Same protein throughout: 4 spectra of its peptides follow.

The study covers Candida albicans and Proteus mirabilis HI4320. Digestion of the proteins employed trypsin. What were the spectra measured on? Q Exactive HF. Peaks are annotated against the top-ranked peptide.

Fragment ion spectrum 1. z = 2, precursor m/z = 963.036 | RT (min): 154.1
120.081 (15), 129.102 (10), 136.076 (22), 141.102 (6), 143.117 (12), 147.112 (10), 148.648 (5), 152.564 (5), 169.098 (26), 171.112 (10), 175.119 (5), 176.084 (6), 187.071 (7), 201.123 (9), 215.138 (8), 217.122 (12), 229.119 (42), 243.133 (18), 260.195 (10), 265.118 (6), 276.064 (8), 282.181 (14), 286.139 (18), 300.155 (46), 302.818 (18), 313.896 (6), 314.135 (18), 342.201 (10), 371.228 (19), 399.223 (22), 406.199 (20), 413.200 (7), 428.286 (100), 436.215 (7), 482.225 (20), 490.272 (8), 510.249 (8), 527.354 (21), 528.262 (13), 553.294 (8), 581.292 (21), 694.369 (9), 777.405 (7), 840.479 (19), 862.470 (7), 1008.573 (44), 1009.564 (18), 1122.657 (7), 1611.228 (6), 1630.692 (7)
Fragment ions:
147.112,y1+
260.195,y2+
428.286,y4+
527.354,y5+
840.479,y8+
1008.573,y10+
229.119,b2+
300.155,b3+
399.223,b4+
129.102,y1-H2O+
201.123,a2+
371.228,a4+
141.102,int(PA-CO)
143.117,int(AV-CO)
169.098,int(PA)
171.112,int(AV)
187.071,int(DA)
215.138,int(IE-CO)
243.133,int(IE)
282.181,int(LPA)
286.139,int(DAV)
314.135,int(PTD)
342.201,int(VIE)
406.199,int(IEY)
413.200,int(PTDV)
482.225,int(PAPTD)
581.292,int(PAPTDV)
136.076,Y immonium
Best candidate: LDAVIEYLPAPTDVPAIK (prob. 0.98)

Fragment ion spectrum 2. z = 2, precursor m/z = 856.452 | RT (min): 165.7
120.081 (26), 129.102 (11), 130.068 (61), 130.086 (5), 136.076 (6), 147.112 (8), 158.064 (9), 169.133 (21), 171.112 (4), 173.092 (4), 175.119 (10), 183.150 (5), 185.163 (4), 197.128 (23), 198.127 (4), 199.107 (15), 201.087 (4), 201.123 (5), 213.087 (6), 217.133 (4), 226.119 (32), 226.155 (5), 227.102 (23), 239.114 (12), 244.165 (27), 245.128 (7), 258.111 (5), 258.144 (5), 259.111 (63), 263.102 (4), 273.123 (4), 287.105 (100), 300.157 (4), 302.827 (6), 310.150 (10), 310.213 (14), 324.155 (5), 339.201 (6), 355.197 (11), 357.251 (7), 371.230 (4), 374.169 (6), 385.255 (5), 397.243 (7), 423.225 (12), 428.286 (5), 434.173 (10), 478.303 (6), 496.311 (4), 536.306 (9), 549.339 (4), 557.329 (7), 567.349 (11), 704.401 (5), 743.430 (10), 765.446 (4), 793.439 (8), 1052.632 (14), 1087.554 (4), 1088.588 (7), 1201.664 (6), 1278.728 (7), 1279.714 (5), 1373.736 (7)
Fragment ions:
147.112,y1+
244.165,y2+
557.329,y5+
743.430,y7+
1052.632,y10+
1278.728,y12+
158.064,b1+
287.105,b2+
434.173,b3+
129.102,y1-H2O+
130.086,y1-NH3+
226.155,y2-H2O+
355.197,y3-H2O+
704.401,y13-H2O++
130.068,a1+
259.111,a2+
169.133,int(PV-CO)
171.112,int(VA)
197.128,int(PV)
199.107,int(PE-CO)
201.123,int(IS)
217.133,int(FP-CO)
227.102,int(PE)
245.128,int(FP)
258.144,int(SVA)
310.213,int(PVI)
324.155,int(PEP)
371.230,int(ISVA)
374.169,int(EFP)
397.243,int(PVIS)
423.225,int(PEPV)
496.311,int(PVISV)
536.306,int(PEPVI)
567.349,int(PVISVA)
120.081,F immonium
Best candidate: [Delta:H(2)C(2)]-MEFPEPVISVAIEPK (prob. 0.90)

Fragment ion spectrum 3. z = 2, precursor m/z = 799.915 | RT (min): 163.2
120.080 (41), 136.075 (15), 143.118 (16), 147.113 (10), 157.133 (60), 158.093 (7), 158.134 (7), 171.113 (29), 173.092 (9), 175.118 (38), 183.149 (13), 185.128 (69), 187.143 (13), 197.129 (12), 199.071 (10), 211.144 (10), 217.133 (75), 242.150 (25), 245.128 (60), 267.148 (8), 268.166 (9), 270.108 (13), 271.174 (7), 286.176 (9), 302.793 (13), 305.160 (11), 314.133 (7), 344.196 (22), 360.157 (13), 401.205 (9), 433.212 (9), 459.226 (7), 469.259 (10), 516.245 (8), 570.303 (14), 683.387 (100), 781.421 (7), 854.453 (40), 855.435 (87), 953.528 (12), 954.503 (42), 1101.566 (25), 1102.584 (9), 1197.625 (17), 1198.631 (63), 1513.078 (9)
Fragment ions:
175.118,y1+
469.259,y3+
570.303,y4+
683.387,y5+
855.435,y7+
954.503,y8+
1101.566,y9+
1198.631,y10+
185.128,b2+
286.176,b3+
401.205,b4+
158.093,y1-NH3+
305.160,y2-NH3+
268.166,b3-H2O+
157.133,a2+
173.092,int(AT)
217.133,int(PF-CO)
245.128,int(PF)
314.133,int(TDP)
344.196,int(PFV)
360.157,int(DPF)
459.226,int(DPFV)
516.245,int(PFVGN[Deamidated])
120.080,F immonium
158.134,a2+ iso1
Best candidate: IATDPFVGN[Deamidated]LTFFR (prob. 0.98)

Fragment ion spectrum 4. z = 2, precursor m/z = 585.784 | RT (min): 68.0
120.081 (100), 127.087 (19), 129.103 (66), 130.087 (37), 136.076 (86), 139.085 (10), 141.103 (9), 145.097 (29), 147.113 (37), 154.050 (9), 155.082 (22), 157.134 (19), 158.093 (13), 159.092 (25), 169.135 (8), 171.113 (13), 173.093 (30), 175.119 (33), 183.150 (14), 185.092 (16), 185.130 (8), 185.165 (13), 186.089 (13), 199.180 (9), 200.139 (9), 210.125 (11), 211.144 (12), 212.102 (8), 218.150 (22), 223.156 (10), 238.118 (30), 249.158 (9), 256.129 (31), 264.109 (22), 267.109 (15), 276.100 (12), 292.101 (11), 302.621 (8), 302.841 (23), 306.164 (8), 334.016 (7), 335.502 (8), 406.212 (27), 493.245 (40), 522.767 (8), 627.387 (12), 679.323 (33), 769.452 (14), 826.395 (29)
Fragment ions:
147.113,y1+
218.150,y2+
406.212,y4+
493.245,y5+
679.323,y6+
826.395,y7+
173.093,b2+
129.103,y1-H2O+
130.087,y1-NH3+
200.139,y2-H2O+
238.118,y5-H2O++
155.082,b2-H2O+
256.129,b3-H2O+
145.097,a2+
276.100,int(SGM)
120.081,F immonium
159.092,W immonium
Best candidate: ATTAFWSGMAK (prob. 0.99)

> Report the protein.
Elongation factor G (fusA, B4EYV7, Proteus mirabilis).

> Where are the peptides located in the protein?
ATTAFWSGMAK (67-77), LDAVIEYLPAPTDVPAIK (279-296), IATDPFVGNLTFFR (324-337), MEFPEPVISVAIEPK (409-423).

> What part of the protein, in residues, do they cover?
Covered: 58 of 704 residues = 8%.